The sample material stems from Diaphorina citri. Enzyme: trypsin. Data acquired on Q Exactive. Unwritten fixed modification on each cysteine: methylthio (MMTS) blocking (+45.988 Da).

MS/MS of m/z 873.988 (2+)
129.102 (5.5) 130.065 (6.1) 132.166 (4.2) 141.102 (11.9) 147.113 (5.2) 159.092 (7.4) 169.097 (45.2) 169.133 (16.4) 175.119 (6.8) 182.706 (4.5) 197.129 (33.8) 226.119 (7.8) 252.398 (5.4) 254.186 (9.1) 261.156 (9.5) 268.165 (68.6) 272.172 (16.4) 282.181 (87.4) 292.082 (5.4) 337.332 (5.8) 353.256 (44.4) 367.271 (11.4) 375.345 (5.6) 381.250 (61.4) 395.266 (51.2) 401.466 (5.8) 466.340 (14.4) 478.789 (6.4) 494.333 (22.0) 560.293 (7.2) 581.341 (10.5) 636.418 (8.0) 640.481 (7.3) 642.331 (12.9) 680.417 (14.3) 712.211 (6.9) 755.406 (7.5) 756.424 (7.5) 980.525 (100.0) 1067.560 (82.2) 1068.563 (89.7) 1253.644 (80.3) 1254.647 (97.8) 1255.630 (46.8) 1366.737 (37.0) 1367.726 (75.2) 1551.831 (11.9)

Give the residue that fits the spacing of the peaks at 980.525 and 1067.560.
The gap is 87.035, which matches serine (S), residue mass 87.032.

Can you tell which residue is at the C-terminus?
Arginine (R).

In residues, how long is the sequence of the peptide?
A total of 15 residues.

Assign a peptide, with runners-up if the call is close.
VPAILWSPQIQQNPR 99%

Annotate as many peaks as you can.
141.102: int(PA-28) | 159.092: W immonium | 169.097: int(PA) | 169.133: a2 | 175.119: y1 | 197.129: b2 | 226.119: int(PQ) | 268.165: b3 | 272.172: y2 | 282.181: int(PAI) | 353.256: a4 | 381.250: b4 | 395.266: int(PAIL) | 466.340: a5 | 494.333: b5 | 581.341: int(PAILW) | 642.331: y5 | 680.417: b6 | 755.406: y6 | 980.525: y8 | 1067.560: y9 | 1068.563: y9 isotope | 1253.644: y10 | 1254.647: y10 isotope | 1366.737: y11